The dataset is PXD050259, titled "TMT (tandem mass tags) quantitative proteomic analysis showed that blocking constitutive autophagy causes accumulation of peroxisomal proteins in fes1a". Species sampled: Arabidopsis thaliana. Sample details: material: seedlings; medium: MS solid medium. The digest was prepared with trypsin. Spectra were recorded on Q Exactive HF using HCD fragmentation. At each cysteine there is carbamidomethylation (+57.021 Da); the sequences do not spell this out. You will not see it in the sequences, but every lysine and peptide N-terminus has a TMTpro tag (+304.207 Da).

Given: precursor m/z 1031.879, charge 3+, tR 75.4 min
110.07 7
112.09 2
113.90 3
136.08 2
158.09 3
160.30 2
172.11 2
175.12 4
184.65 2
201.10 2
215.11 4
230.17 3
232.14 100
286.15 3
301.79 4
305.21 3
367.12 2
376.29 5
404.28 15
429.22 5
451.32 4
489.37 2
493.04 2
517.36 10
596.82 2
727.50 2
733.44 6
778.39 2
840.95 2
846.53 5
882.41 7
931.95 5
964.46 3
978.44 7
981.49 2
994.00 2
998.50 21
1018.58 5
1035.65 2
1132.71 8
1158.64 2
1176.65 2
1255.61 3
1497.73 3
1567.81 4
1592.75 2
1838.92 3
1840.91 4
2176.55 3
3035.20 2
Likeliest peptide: ENTEGEYAGLEHEVVPGVVESLK (good)
Elemental formula: C124[13C]14H219N29[15N]4O46
Cleavages seen: 9 of 22
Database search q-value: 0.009
Measured neutral mass: 3092.615 Da
Residues whose order the peaks leave open: E1-E4, G5-E6, Y7-G9, L10-E11, H12-E13, G17-L22
Annotated peaks: 451.32 is y(1), 1035.65 is y(7), 1132.71 is y(8), 1158.64 is y(19)++, 778.39 is b(4), 964.46 is b(6), 1255.61 is b(9), 1497.73 is b(11), 882.41 is b(13)++, 931.95 is b(14)++, 981.49 is b(15)++, 110.07 is immonium H, 136.08 is immonium Y